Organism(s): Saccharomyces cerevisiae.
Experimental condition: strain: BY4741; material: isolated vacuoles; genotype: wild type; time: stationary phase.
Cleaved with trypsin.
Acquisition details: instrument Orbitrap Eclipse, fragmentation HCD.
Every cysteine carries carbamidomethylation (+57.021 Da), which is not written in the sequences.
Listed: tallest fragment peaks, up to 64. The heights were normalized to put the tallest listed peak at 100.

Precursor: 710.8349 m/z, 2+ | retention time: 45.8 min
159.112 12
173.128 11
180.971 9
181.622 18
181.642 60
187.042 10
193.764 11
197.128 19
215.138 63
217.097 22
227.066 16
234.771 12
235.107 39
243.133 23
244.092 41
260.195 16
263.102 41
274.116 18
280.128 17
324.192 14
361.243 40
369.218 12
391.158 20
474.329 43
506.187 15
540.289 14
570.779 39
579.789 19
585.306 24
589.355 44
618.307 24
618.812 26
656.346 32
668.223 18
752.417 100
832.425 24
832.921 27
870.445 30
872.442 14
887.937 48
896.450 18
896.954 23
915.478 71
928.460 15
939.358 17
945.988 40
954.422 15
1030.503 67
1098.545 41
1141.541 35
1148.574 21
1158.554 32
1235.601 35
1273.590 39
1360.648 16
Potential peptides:
  FDQDYYDLTIK: confident, 99%
Chemical formula: C66H93N13O22
Theoretical neutral mass: 1419.6558 Da
Error: -0.4 ppm
Cleavages seen: 9 of 10
Protein's organism: Saccharomyces cerevisiae
Order not shown by the fragments: I10-K11
Annotated peaks: 260.20: y2 +IK, 361.24: y3 +T, 474.33: y4 +L, 589.36: y5 +D, 752.42: y6 +Y, 915.48: y7 +Y, 1030.50: y8 +D, 1158.55: y9 +Q, 579.79: y9^2, 1273.59: y10 +D, 263.10: b2 +FD, 391.16: b3 +Q, 506.19: b4 +D, 1141.54: y9-17, 570.78: y9-18^2, 235.11: a2, 197.13: internal LT-18, 215.14: internal LT, 244.09: internal DQ